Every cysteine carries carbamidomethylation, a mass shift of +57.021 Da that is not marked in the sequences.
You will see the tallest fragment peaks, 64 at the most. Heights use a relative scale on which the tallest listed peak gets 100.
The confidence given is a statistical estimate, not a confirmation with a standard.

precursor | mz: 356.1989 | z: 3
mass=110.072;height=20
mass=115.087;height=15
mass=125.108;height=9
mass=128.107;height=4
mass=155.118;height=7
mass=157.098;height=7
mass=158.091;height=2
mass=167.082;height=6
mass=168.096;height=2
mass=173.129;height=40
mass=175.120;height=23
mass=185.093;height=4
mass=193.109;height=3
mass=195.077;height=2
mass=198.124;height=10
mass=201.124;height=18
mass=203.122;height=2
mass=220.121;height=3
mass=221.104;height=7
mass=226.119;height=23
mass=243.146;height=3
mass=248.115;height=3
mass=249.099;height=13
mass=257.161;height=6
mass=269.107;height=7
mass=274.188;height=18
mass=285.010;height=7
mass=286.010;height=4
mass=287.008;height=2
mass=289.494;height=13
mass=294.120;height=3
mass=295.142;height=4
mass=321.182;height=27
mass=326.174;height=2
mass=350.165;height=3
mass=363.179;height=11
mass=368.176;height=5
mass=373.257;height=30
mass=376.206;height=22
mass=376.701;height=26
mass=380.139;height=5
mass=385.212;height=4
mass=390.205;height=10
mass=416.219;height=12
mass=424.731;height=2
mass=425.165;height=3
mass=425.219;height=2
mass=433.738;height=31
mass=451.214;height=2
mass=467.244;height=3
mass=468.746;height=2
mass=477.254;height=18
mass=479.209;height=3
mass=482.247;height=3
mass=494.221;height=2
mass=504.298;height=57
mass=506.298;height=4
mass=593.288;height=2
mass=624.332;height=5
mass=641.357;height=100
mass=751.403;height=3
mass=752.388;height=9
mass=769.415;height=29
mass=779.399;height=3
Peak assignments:
641.357 → y5
504.298 → y4
173.129 → a2
433.738 → y7++
373.257 → y3
769.415 → y6
321.182 → y5++
376.701 → y6-NH3++
226.119 → internal PQ
175.120 → y1
110.072 → imm H
201.124 → b2
477.254 → y8++
274.188 → y2
289.494 → y7+++
363.179 → internal PQH
198.124 → internal PQ-CO
752.388 → y6-NH3
269.107 → internal HM
157.098 → internal SP-CO
167.082 → internal SP-H2O
257.161 → y2-NH3
624.332 → y5-NH3
368.176 → internal HMV
185.093 → internal SP
385.212 → y6++
467.244 → internal HMVV
494.221 → internal PQHM
158.091 → y1-NH3
468.746 → y8-NH3++
593.288 → internal PQHMV
Ranking: {"LSPQHMVVR": "99%"}
PTMs: none
Chemical formula: C46H79N15O12S
Error: -0.4 ppm
Share of listed intensity explained: 76%
Bonds covered: 8 of 8
Protein: Histidine--tRNA ligase, mitochondrial (HARS2, P49590)
Organism: Homo sapiens
Measured neutral mass: 1065.575 Da
Residues the ladder does not order: none

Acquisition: The sample was taken from Homo sapiens. The peptide ions were fragmented by HCD.